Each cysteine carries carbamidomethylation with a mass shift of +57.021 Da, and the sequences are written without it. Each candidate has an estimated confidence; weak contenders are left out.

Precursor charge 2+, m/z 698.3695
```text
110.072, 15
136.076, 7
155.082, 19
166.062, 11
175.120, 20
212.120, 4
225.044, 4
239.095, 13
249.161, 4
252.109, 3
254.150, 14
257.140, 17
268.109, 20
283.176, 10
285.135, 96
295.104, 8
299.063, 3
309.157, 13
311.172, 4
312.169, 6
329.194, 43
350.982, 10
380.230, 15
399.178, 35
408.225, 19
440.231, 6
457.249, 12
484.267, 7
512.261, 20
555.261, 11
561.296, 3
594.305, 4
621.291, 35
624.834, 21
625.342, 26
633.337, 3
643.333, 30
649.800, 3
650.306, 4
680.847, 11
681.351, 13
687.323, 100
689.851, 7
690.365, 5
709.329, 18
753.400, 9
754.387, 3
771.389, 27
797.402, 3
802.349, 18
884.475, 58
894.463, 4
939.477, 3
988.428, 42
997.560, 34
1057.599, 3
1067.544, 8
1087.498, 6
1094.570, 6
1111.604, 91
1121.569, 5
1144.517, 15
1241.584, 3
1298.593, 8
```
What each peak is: 110.072 is imm H, 155.082 is int PG, 175.120 is y1, 252.109 is int HN, 257.140 is a2, 285.135 is b2, 312.169 is y3-17, 329.194 is y3, 399.178 is b3, 440.231 is y4-17, 457.249 is y4, 484.267 is a4, 512.261 is b4, 624.834 is y10^2, 625.342 is b5, 643.333 is y5, 689.851 is parent-17^2, 753.400 is b6, 771.389 is y6, 884.475 is y7, 939.477 is b7, 997.560 is y8, 1067.544 is b8, 1094.570 is y9-17, 1111.604 is y9
Proposed peptides:
1. FHNILQWQPGR | 99%
PTMs: none; Molecular formula: C65H94N20O15; Calculated monoisotopic mass: 1394.7208 Da; Protein's organism: Homo sapiens; Measured neutral mass: 1394.724 Da

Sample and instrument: Sample organism: Homo sapiens. Dissociation method: HCD.